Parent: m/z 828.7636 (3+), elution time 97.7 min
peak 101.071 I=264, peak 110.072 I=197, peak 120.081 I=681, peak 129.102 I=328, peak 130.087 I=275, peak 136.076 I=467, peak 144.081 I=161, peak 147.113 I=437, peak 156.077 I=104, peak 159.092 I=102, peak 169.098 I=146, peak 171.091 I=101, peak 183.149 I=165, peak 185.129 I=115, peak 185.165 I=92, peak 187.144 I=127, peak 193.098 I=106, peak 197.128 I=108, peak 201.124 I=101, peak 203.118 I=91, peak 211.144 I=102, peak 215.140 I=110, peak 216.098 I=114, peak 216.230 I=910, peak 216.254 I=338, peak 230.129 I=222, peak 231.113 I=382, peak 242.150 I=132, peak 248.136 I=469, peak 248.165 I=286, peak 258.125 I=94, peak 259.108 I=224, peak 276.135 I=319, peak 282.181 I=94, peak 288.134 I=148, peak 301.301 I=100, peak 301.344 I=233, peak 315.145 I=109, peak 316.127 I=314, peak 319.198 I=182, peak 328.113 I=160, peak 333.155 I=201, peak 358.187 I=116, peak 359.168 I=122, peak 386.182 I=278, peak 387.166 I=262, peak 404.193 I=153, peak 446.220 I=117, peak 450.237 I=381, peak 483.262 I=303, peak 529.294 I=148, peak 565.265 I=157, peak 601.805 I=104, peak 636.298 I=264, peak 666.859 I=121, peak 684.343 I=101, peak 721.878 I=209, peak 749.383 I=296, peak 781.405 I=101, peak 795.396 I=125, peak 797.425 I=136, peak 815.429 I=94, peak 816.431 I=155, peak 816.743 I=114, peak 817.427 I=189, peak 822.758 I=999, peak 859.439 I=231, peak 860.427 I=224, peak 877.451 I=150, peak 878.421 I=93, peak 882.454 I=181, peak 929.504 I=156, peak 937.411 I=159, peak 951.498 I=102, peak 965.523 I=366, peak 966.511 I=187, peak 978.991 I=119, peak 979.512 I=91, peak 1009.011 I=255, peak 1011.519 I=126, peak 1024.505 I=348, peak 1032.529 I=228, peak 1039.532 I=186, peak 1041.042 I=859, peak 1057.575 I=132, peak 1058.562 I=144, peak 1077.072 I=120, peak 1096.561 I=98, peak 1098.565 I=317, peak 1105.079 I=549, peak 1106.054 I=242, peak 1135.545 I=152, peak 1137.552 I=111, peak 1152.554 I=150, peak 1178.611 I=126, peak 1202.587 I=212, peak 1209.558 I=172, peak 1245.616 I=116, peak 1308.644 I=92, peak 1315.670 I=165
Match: QFGAPLARSQYLQFQLADMATK (confidence 0.99)
Mods: none | Chemical formula: C112H174N30O32S | Calculated mass: 2483.2631 Da | Matched intensity: 60% | Protein match: Isobutyryl-CoA dehydrogenase, mitochondrial (Acad8, Q9D7B6) | Neutral mass: 2483.269 Da | Stretches of unproven order: P5-L12
Fragment ions:
a1	101.07
Imm-F	120.08
y1-H2O	129.10
y1-NH3	130.09
Imm-Y	136.08
y1	147.11
internal-AP	169.10
internal-PL-CO	183.15
internal-LA	185.13
internal-PL	211.14
internal-SQ	216.10
internal-LQ	242.15
a2	248.14
y2	248.17
b2-H2O	258.13
b2-NH3	259.11
b2	276.14
internal-APL	282.18
b3-H2O	315.15
b3-NH3	316.13
y3	319.20
b3	333.16
b4-H2O	386.18
b4-NH3	387.17
b4	404.19
y4	450.24
y5	565.27
b11-NH3^2	601.81
y6	636.30
b12^2	666.86
b13-H2O^2	721.88
y7	749.38
precursor-H2O^3	822.76
y8-H2O	859.44
y8-NH3	860.43
y8	877.45
b17-H2O^2	951.50
b18-H2O^2	1009.01
y9	1024.51
y18-NH3^2	1032.53
b10-NH3	1039.53
y18^2	1041.04
y20-NH3^2	1096.56
y20^2	1105.08
y10-NH3	1135.55
y10	1152.55
y21^2	1178.61
b11-NH3	1202.59
b12-NH3	1315.67

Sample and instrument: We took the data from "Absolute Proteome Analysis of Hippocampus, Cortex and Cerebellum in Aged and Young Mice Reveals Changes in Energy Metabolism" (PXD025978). The material is from Mus musculus. Sample conditions: strain: C57BL/10J; extract: SDS lysate, MED FASP LysC and trypsin digest. Cleavage enzyme: trypsin. For these measurements the instrument was Q Exactive HF and fragmentation was done by HCD.